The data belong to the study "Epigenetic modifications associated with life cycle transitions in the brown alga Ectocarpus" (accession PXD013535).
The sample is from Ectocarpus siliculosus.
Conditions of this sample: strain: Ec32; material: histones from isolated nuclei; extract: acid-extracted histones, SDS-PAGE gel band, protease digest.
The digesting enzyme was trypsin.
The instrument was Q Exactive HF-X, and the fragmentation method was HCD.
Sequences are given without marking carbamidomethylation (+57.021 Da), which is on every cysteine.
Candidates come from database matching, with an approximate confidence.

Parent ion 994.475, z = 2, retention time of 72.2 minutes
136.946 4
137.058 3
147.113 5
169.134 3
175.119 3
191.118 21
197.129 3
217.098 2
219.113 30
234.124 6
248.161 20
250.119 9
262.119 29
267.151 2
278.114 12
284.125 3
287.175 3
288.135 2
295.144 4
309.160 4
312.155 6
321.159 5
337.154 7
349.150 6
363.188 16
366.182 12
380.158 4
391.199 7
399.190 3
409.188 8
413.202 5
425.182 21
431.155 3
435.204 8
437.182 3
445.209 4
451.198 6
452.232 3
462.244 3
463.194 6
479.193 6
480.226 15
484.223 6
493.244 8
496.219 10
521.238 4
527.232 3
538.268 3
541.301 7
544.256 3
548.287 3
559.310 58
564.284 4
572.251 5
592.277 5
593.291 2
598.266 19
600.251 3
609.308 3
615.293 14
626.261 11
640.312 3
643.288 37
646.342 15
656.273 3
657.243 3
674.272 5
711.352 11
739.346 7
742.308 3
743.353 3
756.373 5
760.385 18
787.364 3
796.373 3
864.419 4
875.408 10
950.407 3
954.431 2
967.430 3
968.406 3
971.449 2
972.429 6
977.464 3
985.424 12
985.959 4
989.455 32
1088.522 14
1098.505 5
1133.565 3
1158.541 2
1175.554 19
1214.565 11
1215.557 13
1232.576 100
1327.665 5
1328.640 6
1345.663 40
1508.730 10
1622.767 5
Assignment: AFFNYIGSVNDNSPVDTK (firm, 99%)
PTMs: none | Chemical formula: C89H130N22O30 | Monoisotopic mass: 1986.9323 Da | Share of listed intensity explained: 76% | Protein match: Phosphoinositide phospholipase C (Esi_0000_0131, D8LB03) | Species: Ectocarpus siliculosus | Precursor neutral mass: 1986.935 Da | Residues whose order the peaks leave open: A1-F2, P14-V15
Ion assignments: y1 147.113, int. PV-CO 169.134, a2 191.118, int. PV 197.129, b2 219.113, int. FN-CO 234.124, y2 248.161, int. NY-CO 250.119, int. FN 262.119, int. FF-CO 267.151, int. NY 278.114, int. FF 295.144, int. PVD 312.155, y3 363.188, b3 366.182, int. NYI 391.199, int. SPVD 399.190, int. FFN 409.188, int. PVDT 413.202, int. FNY 425.182, int. NDNS 431.155, a4 452.232, b4-NH3 463.194, b4 480.226, int. FNYI 538.268, y5-H2O 541.301, y5 559.310, int. FFNY 572.251, a5 615.293, b5-NH3 626.261, b5 643.288, y6 646.342, b6-NH3 739.346, y7-NH3 743.353, b6 756.373, y7 760.385, b7-NH3 796.373, y8 875.408, y9-H2O 971.449, y9-NH3 972.429, p-NH3^2 985.959, y9 989.455, y10 1088.522, y11 1175.554, y12-H2O 1214.565, y12-NH3 1215.557, y12 1232.576, y13-NH3 1328.640, y13 1345.663, y14 1508.730, y15 1622.767